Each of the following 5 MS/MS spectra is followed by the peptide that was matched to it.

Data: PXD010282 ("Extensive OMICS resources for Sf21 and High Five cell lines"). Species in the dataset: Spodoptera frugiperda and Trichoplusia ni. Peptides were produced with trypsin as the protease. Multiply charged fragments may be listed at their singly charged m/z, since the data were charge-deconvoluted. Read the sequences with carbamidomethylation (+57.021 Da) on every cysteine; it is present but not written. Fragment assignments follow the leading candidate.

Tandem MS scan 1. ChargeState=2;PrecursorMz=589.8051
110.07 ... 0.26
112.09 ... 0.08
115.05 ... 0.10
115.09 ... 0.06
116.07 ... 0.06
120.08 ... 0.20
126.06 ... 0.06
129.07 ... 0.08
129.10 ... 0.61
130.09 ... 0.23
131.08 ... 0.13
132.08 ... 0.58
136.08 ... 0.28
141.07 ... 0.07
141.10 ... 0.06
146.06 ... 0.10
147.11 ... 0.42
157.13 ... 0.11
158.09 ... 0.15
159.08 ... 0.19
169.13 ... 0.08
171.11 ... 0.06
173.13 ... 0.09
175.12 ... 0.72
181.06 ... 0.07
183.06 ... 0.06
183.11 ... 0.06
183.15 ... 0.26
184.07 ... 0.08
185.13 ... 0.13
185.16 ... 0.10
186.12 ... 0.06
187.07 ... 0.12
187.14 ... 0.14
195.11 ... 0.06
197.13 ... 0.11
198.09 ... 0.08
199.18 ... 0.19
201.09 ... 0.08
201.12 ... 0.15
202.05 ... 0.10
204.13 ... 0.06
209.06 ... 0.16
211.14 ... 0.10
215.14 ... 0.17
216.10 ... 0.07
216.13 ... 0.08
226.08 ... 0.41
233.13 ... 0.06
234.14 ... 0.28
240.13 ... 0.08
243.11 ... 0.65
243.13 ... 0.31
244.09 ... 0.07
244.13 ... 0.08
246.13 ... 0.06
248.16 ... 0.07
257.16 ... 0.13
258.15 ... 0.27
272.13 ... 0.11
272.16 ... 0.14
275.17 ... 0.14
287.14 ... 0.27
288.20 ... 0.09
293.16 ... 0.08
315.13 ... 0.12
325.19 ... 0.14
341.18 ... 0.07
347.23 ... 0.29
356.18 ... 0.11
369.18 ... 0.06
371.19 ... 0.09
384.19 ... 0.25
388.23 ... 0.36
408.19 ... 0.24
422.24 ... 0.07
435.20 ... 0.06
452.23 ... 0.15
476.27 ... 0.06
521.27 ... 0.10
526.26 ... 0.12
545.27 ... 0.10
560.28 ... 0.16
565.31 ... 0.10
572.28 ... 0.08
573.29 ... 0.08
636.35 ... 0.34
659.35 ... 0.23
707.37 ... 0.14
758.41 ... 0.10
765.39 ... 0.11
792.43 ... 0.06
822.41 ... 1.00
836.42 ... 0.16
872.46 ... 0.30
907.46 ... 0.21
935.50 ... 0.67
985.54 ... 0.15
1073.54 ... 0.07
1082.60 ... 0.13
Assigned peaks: {"175.12": "y1 +R", "452.23": "y3 +YN", "565.31": "y4 +L", "636.35": "y5 +A", "765.39": "y6 +E", "822.41": "y7 +G", "935.50": "y8 +I", "243.11": "b2 +NQ", "158.09": "y1-NH3", "272.13": "y2-NH3", "435.20": "y3-NH3", "226.08": "b2-NH3", "371.19": "internal IGEA", "112.09": "immonium R-NH3", "136.08": "immonium Y"}
Best match: NQIGEALYNR as its M+1 isotope
Reliability: 0.99

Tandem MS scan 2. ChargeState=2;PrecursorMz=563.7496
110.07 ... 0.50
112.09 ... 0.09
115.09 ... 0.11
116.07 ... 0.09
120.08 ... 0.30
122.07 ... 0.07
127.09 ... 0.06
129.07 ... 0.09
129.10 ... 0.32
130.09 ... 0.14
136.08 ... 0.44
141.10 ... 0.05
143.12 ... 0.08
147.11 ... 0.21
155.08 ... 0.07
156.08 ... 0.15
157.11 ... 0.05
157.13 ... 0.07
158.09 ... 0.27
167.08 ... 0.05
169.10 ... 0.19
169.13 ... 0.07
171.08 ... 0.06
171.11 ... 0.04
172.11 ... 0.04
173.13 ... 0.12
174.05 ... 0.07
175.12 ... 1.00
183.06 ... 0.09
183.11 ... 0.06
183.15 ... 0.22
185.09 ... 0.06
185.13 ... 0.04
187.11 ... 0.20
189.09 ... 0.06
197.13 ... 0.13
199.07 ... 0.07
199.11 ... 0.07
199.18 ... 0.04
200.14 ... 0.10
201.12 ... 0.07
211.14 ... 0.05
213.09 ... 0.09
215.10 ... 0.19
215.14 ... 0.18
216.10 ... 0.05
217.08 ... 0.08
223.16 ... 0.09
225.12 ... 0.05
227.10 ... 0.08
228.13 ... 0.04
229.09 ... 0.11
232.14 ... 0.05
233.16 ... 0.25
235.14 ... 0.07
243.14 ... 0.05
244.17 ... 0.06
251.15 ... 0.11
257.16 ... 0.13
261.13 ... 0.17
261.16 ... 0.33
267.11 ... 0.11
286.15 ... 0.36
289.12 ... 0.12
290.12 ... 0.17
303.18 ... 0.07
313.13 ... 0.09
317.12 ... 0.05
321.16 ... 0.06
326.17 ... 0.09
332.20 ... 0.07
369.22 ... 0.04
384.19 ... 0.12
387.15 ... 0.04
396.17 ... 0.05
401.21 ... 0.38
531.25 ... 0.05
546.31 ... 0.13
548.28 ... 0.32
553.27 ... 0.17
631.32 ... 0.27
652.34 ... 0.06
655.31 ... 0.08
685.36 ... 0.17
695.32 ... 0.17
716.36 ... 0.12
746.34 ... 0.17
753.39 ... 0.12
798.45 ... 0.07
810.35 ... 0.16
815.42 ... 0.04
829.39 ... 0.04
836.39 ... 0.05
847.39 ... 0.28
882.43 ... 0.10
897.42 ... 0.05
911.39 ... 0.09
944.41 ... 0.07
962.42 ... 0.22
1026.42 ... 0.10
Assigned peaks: {"175.12": "y1 +R", "401.21": "y3 +PE", "548.28": "y4 +F", "695.32": "y5 +M[+15.9949]", "810.35": "y6 +D", "911.39": "y7 +T", "1026.42": "y8 +D", "215.10": "b2 +VD", "157.11": "y1-H2O", "158.09": "y1-NH3", "286.15": "y2-H2O", "384.19": "y3-NH3", "531.25": "y4-NH3", "631.32": "y5-CH4SO", "746.34": "y6-CH4SO", "847.39": "y7-CH4SO", "962.42": "y8-CH4SO", "187.11": "a2", "112.09": "immonium R-NH3", "120.08": "immonium F"}
Best match: VDTDM[+15.9949]FPER as its M+1 isotope
Reliability: 0.99

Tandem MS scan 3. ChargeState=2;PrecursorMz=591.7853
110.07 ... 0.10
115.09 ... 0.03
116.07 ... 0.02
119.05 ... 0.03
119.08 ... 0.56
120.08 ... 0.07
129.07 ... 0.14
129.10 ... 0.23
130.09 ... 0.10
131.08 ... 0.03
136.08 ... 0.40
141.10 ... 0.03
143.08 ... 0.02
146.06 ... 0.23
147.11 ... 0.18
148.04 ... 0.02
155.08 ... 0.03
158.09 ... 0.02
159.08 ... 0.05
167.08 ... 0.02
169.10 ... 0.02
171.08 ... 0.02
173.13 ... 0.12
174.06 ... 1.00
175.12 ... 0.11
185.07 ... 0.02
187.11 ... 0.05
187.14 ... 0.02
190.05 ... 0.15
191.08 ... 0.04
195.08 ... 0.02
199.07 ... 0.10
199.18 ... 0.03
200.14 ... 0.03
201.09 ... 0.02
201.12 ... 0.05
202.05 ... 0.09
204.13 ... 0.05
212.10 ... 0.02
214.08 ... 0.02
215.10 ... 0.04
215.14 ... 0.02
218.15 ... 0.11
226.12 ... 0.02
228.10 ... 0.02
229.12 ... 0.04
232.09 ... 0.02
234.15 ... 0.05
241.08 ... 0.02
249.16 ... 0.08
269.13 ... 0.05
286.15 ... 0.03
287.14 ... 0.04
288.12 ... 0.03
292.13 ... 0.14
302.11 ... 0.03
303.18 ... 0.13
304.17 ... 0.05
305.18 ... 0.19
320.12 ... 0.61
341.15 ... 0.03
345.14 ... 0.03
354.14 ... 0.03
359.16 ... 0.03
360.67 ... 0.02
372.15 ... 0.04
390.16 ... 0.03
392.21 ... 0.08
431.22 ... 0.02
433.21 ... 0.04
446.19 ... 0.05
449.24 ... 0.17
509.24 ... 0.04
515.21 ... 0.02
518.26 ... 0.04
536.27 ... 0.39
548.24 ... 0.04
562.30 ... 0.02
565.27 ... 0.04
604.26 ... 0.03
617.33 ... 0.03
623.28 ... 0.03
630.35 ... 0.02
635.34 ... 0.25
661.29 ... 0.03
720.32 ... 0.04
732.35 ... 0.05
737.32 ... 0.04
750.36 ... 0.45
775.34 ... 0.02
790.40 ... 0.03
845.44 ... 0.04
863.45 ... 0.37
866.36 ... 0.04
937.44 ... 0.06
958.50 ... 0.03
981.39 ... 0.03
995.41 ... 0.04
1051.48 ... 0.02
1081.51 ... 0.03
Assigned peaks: {"147.11": "y1 +K", "218.15": "y2 +A", "305.18": "y3 +S", "392.21": "y4 +S", "449.24": "y5 +G", "536.27": "y6 +S", "635.34": "y7 +V", "750.36": "y8 +D", "863.45": "y9 +I", "1081.51": "y10 +W[+31.9898]", "320.12": "b2 +TW[+31.9898]", "433.21": "b3 +I", "548.24": "b4 +D", "129.10": "y1-H2O", "130.09": "y1-NH3", "200.14": "y2-H2O", "201.12": "y2-NH3", "431.22": "y5-H2O", "518.26": "y6-H2O", "617.33": "y7-H2O", "732.35": "y8-H2O", "845.44": "y9-H2O", "292.13": "a2", "214.08": "internal SGS-H2O", "232.09": "internal SGS", "359.16": "internal DVSG"}
Best match: TW[+31.9898]IDVSGSSAK
Reliability: 0.90

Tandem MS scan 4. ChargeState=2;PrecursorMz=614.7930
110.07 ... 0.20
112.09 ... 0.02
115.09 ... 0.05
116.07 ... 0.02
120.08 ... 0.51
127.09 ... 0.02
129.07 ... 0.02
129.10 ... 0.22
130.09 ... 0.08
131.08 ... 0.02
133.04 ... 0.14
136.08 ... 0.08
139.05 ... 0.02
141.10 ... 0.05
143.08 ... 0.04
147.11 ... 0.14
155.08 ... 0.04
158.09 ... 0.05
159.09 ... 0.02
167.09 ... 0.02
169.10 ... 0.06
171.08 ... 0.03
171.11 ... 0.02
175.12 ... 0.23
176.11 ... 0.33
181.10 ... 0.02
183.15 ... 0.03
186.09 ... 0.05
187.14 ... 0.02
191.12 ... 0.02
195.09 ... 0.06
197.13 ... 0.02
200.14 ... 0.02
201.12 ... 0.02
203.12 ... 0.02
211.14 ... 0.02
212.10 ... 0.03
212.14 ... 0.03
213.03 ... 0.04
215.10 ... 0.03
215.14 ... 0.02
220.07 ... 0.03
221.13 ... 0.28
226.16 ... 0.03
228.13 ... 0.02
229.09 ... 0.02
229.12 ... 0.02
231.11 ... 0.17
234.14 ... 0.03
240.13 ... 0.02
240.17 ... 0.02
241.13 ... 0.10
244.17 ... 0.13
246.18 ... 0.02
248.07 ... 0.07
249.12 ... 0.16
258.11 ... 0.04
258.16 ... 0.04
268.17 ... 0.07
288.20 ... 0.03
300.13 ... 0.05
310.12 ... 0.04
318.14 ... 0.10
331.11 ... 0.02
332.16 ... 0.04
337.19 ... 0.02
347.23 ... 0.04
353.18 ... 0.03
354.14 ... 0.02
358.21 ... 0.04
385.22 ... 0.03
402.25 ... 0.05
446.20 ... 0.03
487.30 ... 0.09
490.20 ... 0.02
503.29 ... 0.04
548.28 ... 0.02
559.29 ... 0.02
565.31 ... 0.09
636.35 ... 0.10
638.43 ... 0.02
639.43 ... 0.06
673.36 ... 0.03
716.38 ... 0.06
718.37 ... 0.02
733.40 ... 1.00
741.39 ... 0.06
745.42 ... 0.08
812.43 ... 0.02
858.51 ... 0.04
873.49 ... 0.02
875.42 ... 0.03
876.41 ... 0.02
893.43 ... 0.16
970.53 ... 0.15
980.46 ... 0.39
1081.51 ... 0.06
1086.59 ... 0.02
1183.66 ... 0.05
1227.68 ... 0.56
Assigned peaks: {"175.12": "y1 +R", "288.20": "y2 +L", "402.25": "y3 +N", "565.31": "y4 +Y", "636.35": "y5 +A", "733.40": "y6 +P", "893.43": "y7 +C", "980.46": "y8 +S", "1081.51": "y9 +T", "249.12": "b2 +FT", "158.09": "y1-NH3", "385.22": "y3-NH3", "548.28": "y4-NH3", "716.38": "y6-NH3", "876.41": "y7-NH3", "231.11": "b2-H2O", "318.14": "b3-H2O", "221.13": "a2", "141.10": "internal PA-CO", "169.10": "internal PA", "200.14": "internal NL-CO", "220.07": "internal SC-CO", "228.13": "internal NL", "248.07": "internal SC", "332.16": "internal PAY", "446.20": "internal PAYN", "559.29": "internal PAYNL", "112.09": "immonium R-NH3", "120.08": "immonium F", "133.04": "immonium C(cam)", "136.08": "immonium Y"}
Best match: FTSCPAYNLR
Reliability: 0.99

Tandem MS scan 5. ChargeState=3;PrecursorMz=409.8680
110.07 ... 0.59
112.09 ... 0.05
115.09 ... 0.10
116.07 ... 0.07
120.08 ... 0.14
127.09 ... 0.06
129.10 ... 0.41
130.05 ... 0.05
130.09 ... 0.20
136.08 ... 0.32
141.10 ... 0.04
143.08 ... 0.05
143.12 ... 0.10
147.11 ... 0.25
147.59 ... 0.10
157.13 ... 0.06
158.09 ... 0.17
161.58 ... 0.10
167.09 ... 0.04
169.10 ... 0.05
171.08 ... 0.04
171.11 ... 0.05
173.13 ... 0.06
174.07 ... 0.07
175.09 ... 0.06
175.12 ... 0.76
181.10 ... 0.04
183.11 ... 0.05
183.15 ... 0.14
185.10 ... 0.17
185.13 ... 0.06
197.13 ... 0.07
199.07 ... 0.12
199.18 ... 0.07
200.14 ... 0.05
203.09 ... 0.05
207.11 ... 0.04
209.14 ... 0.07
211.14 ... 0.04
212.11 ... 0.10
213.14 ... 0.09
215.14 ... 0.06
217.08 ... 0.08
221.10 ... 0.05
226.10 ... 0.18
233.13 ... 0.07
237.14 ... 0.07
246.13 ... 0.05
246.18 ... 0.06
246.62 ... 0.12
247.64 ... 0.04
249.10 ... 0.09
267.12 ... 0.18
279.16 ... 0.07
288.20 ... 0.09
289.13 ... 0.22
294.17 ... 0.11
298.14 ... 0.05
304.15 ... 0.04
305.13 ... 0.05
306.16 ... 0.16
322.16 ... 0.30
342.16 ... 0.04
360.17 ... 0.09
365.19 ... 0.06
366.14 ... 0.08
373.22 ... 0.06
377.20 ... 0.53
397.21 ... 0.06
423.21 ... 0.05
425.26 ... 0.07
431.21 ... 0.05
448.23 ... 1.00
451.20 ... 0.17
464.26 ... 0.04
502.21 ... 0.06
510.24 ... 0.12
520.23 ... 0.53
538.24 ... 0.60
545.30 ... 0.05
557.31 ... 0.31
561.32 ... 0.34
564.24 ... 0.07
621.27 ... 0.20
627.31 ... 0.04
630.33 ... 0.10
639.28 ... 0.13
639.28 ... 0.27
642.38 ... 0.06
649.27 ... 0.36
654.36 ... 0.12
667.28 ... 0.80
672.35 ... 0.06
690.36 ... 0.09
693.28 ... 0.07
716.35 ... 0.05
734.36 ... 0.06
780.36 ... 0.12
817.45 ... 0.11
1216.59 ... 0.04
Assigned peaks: {"175.12": "y1 +R", "306.16": "y2 +M", "377.20": "y3 +A", "448.23": "y4 +A", "561.32": "y5 +L", "690.36": "y6 +E", "185.10": "b1 +[+27.9949]-R", "322.16": "b2 +H", "161.58": "b2²⁺", "451.20": "b3 +E", "226.10": "b3²⁺", "538.24": "b4 +S", "667.28": "b5 +E", "780.36": "b6 +L", "158.09": "y1-NH3", "289.13": "y2-NH3", "360.17": "y3-NH3", "431.21": "y4-NH3", "672.35": "y6-H2O", "304.15": "b2-H2O", "305.13": "b2-NH3", "520.23": "b4-H2O", "649.27": "b5-H2O", "294.17": "a2", "423.21": "a3", "510.24": "a4", "639.28": "a5", "115.09": "internal AA-CO", "143.08": "internal AA", "157.13": "internal LA-CO", "175.09": "internal AM-CO", "185.13": "internal LA", "199.07": "internal ES-H2O", "203.09": "internal AM", "217.08": "internal ES", "110.07": "immonium H", "112.09": "immonium R-NH3"}
Best match: [+27.9949]-RHESELAAMR
Reliability: 0.90